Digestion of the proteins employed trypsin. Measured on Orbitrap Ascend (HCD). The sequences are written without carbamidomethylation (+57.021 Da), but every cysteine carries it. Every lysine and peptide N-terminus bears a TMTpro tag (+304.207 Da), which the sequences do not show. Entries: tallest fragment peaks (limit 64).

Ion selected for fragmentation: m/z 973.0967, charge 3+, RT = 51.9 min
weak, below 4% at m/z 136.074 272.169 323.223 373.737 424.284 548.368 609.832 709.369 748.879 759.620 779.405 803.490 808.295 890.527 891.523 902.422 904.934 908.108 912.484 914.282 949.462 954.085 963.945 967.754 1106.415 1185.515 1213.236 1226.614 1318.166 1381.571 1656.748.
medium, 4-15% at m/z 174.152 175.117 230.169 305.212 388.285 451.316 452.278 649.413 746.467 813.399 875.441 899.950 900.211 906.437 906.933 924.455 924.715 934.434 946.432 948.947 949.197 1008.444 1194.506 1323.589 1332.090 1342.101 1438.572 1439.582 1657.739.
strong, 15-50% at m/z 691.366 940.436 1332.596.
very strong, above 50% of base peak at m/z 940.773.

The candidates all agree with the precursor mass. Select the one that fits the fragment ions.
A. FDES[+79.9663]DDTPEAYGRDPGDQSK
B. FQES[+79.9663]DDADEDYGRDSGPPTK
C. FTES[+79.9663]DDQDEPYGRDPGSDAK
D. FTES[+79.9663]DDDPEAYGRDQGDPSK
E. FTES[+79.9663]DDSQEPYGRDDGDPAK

B, peptide FQES[+79.9663]DDADEDYGRDSGPPTK. Matched b and y ions: 2 for A, 14 for B, 2 for C, 2 for D and 2 for E.

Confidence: 99%
Peak annotations: y1 (451.316), y3 (649.413), y4 (746.467), y4++ (373.737), y5 (803.490), y6 (890.527), y9++ (609.832), y10++ (691.366), y11++ (748.879), y12++ (813.399), y14++ (906.437), y15++ (963.945), b1 (452.278), b6 (1106.415), b6-H3PO4 (1008.444), b8-H3PO4 (1194.506), b10-H3PO4 (1438.572), a1 (424.284), parent-H3PO4+++ (940.436), imm(Y) (136.074), cleaved tag (305.212), y6 isotope (891.523), y14++ isotope (906.933), parent-H3PO4+++ isotope (940.773), b10-H3PO4 isotope (1439.582)